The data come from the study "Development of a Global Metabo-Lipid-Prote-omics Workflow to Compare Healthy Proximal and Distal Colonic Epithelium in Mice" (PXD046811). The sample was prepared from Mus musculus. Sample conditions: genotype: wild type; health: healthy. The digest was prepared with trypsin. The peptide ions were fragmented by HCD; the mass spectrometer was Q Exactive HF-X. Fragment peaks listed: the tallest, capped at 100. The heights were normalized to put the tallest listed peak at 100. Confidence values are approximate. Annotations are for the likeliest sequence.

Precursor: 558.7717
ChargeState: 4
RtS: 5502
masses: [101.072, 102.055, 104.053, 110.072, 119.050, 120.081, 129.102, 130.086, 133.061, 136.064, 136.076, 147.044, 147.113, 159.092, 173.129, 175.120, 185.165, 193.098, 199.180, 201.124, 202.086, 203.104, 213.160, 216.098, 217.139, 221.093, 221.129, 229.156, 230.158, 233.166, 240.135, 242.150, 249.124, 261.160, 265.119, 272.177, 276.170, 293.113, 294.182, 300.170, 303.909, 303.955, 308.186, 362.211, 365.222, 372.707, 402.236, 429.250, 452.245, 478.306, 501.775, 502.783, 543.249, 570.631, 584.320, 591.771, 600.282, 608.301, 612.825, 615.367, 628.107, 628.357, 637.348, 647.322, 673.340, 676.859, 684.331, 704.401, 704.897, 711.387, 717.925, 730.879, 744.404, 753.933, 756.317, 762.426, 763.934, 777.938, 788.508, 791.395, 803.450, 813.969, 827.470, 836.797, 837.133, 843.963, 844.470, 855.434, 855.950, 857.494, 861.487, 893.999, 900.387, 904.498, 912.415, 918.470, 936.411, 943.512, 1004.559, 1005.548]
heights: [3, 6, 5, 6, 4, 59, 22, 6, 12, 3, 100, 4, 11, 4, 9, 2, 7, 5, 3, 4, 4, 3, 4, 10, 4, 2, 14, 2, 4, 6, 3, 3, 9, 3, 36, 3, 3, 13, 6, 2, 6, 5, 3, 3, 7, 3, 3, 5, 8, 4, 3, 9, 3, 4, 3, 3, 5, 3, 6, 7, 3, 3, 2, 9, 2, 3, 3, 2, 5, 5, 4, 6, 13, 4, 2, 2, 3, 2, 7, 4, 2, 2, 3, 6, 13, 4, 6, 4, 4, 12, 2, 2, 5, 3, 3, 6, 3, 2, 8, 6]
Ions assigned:
m/z 136.076: imm Y
m/z 120.081: imm F
m/z 265.119: a2
m/z 129.102: y1-H2O
m/z 744.404: y6
m/z 293.113: b2
m/z 857.494: y7
m/z 147.113: y1
m/z 502.783: y8^2
m/z 647.322: y17^3
m/z 1004.559: y8
m/z 615.367: y5
m/z 365.222: y3
m/z 102.055: imm E
m/z 130.086: y1-NH3
m/z 110.072: imm H
m/z 233.166: internal FL-CO
m/z 612.825: y10^2
m/z 294.182: y2
m/z 193.098: internal GY-CO
m/z 429.250: y7^2
m/z 570.631: y15^3
m/z 855.434: y15^2
m/z 791.395: y14^2
m/z 478.306: y4
m/z 261.160: internal FL
m/z 584.320: y9^2
m/z 676.859: y12^2
m/z 372.707: y6^2
m/z 276.170: y2-H2O
m/z 308.186: y5^2
m/z 221.093: internal GY
Candidates, best first: {"YETEKNN(+0.98)GAGYFLEHLAFK": "leaning", "YETEKN(+0.98)NGAGYFLEHLAFK": "doubtful"}
The site of the modification is ambiguous.
From protein: Cytochrome b-c1 complex subunit 1, mitochondrial (Uqcrc1, Q9CZ13)
Location: 81-99
Species: Mus musculus
Neutral mass: 2231.058 Da